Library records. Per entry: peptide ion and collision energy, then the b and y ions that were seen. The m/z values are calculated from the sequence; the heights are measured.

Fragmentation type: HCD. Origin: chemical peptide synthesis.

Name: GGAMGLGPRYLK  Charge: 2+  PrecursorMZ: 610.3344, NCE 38
115.050|5 <b2>
147.113|17 <y1>
186.087|56 <b3>
260.197|5 <y2>
317.128|3 <b4>
367.221|2 <y6++>
374.149|7 <b5>
423.260|4 <y3>
423.763|3 <y7++>
452.274|10 <y8++>
487.233|1 <b6>
517.794|7 <y9++>
553.313|2 <y10++>
579.361|2 <y4>
676.414|23 <y5>
733.436|75 <y6>
797.409|7 <b9>
846.520|24 <y7>
903.541|100 <y8>
960.472|7 <b10>
1034.582|21 <y9>
1073.556|5 <b11>
1105.619|2 <y10>

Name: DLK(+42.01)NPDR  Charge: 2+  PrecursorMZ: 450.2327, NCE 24
175.119|13 <y1>
229.118|23 <b2>
290.146|1 <y2>
336.177|47 <y5++>
387.199|55 <y3>
392.719|10 <y6++>
399.224|41 <b3>
501.242|100 <y4>
513.267|6 <b4>
671.347|98 <y5>

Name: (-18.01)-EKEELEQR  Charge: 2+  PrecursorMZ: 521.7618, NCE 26
175.119|25 <y1>
240.134|93 <b2>
273.156|1 <y4++>
303.178|80 <y2>
369.177|46 <b3>
402.198|2 <y6++>
432.220|100 <y3>
466.246|5 <y7++>
498.219|49 <b4>
545.304|99 <y4>
611.304|27 <b5>
674.347|60 <y5>
740.346|15 <b6>
803.389|70 <y6>
868.405|5 <b7>

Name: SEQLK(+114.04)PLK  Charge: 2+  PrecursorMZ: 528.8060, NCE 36
147.113|37 <y1>
217.082|33 <b2>
260.197|17 <y2>
345.140|23 <b3>
357.250|100 <y3>
458.225|5 <b4>
599.388|39 <y4>
700.362|3 <b5>
712.472|19 <y5>
840.530|14 <y6>

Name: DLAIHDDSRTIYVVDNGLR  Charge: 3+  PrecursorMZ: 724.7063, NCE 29
175.119|6 <y1>
229.118|36 <b2>
300.155|57 <b3>
459.267|20 <y4>
619.312|5 <b11++>
673.363|16 <y6>
696.883|69 <y12++>
700.844|6 <b12++>
750.378|5 <b13++>
754.397|15 <y13++>
780.352|15 <b7>
811.910|41 <y14++>
857.426|5 <b15++>
880.440|100 <y15++>
935.495|14 <y8>
936.982|30 <y16++>
972.500|29 <y17++>

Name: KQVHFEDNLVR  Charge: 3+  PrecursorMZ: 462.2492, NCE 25
175.119|27 <y1>
247.148|22 <b4++>
257.161|3 <b2>
274.187|25 <y2>
320.682|18 <b5++>
356.229|7 <b3>
385.203|34 <b6++>
387.271|18 <y3>
442.717|25 <b7++>
446.730|39 <y7++>
493.288|77 <b4>
499.738|15 <b8++>
501.314|45 <y4>
515.259|54 <y8++>
556.280|17 <b9++>
564.793|37 <y9++>
605.814|3 <b10++>
616.341|100 <y5>
628.823|59 <y10++>
640.357|4 <b5>
745.384|70 <y6>
769.399|2 <b6>
884.426|1 <b7>
892.452|37 <y7>
998.469|3 <b8>
1029.511|7 <y8>

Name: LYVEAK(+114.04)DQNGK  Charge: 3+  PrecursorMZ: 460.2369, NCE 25
147.113|3 <y1>
204.134|8 <y2>
277.155|44 <b2>
318.177|8 <y3>
376.223|4 <b3>
402.204|8 <y6++>
409.724|3 <b6++>
437.723|29 <y7++>
446.236|10 <y4>
502.244|19 <y8++>
505.266|3 <b4>
551.778|100 <y9++>
561.263|37 <y5>
588.288|2 <b9++>
633.310|48 <y10++>
803.401|14 <y6>
818.441|1 <b6>
874.438|40 <y7>
1003.480|24 <y8>

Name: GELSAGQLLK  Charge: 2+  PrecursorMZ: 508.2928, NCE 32
147.113|9 <y1>
187.071|48 <b2>
260.197|9 <y2>
300.155|8 <b3>
373.281|8 <y3>
387.187|4 <b4>
415.261|3 <y8++>
501.340|2 <y4>
558.361|29 <y5>
629.398|41 <y6>
716.430|100 <y7>
829.514|36 <y8>

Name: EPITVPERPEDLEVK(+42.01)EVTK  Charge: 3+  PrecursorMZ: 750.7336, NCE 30
147.113|4 <y1>
227.103|2 <b2>
248.160|7 <y2>
347.229|3 <y3>
646.377|3 <y5>
742.901|4 <y12++>
745.445|2 <y6>
807.423|2 <y13++>
855.949|100 <y14++>
874.488|2 <y7>
905.483|14 <y15++>
956.007|22 <y16++>
987.572|3 <y8>
1012.549|7 <y17++>

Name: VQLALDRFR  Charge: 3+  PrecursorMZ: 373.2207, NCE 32
175.119|26 <y1>
228.134|15 <b2>
239.648|59 <y3++>
297.161|6 <y4++>
322.187|15 <y2>
353.703|12 <y5++>
389.222|40 <y6++>
445.764|100 <y7++>
478.288|10 <y3>
509.793|36 <y8++>
593.315|3 <y4>
706.399|3 <y5>
777.437|6 <y6>

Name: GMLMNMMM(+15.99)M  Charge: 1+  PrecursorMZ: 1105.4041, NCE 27
189.069|10 <b2>
297.094|100 <y2>
302.153|55 <b3>
428.134|73 <y3>
433.194|13 <b4>
547.237|36 <b5>
559.175|34 <y4>
673.218|27 <y5>
678.277|74 <b6>
804.258|25 <y6>
809.318|27 <b7>
917.342|15 <y7>
956.353|26 <b8>